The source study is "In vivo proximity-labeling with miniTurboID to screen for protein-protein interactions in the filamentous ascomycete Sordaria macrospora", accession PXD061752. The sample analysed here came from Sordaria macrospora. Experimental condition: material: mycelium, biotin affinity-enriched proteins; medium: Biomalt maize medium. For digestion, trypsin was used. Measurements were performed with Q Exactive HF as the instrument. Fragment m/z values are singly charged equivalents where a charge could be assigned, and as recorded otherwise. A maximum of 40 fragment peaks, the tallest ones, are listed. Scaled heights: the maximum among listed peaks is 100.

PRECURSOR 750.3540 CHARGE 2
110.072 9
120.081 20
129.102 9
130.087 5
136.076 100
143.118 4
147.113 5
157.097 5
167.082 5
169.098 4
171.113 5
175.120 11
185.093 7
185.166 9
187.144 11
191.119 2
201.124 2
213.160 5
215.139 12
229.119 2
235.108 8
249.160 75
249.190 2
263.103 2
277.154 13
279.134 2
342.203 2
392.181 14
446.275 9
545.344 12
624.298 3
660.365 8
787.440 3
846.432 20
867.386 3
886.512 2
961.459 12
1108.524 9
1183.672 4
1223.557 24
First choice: YIDFDGEDVGTLR
Estimated probability: 0.99
Modified residues: none; Calculated mass: 1498.6940 Da; Bonds covered: 8 of 12; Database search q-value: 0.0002; Source protein: AAA+ ATPase domain-containing protein (SMACR_09086, A0A8S8ZFV6); Neutral mass: 1498.693 Da
Ion assignments: y(1) = 175.120 | y(4) = 446.275 | y(5) = 545.344 | y(6) = 660.365 | y(8) = 846.432 | y(9) = 961.459 | y(10) = 1108.524 | y(11) = 1223.557 | b(2) = 277.154 | b(3) = 392.181 | a(2) = 249.160 | internal VG-CO = 129.102 | internal VG = 157.097 | internal TL-CO = 187.144 | internal ID-CO = 201.124 | internal TL = 215.139 | internal ID = 229.119 | internal DF-CO = 235.108 | internal DF = 263.103 | imm. F = 120.081 | imm. Y = 136.076